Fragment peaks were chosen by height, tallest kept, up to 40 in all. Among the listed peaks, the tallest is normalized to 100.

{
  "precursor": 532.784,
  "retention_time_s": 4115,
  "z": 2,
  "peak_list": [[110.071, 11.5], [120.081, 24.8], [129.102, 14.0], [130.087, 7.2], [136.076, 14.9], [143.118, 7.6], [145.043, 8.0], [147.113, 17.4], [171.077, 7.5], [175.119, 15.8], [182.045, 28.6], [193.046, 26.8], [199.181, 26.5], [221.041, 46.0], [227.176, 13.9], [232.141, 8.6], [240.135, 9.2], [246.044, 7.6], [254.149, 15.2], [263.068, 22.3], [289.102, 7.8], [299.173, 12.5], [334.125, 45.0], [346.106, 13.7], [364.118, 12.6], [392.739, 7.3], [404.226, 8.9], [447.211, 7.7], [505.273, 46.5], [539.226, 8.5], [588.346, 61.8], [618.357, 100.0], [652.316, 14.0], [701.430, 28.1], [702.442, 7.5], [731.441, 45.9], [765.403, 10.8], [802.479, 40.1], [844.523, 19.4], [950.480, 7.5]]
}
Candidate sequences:
1) AC(+45.99)LILTTQR	near certain, 99%
Molecular formula: C44H81N13O13S2 | Calculated monoisotopic mass: 1063.5518 Da | Matched intensity: 48% | Bonds covered: 6 of 8 | Protein's organism: Rattus norvegicus | Observed mass: 1063.553 Da | Order taken from the database: A1-C2, T7-Q8
Peaks accounted for: 175.119 is y1; 404.226 is y3; 505.273 is y4; 618.357 is y5; 731.441 is y6; 844.523 is y7; 221.041 is b2; 334.125 is b3; 447.211 is b4; 193.046 is a2; 199.181 is int LI-CO; 227.176 is int LI

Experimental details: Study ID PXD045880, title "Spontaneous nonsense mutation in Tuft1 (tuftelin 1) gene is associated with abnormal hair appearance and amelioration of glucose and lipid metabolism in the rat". Sample source (organism): Rattus norvegicus. The sample: strain: BXH6 recombinant inbred; material: liver; genotype: wild type. Proteins were proteolysed with trypsin. For these measurements the instrument was Orbitrap Exploris 480 and fragmentation was done by HCD.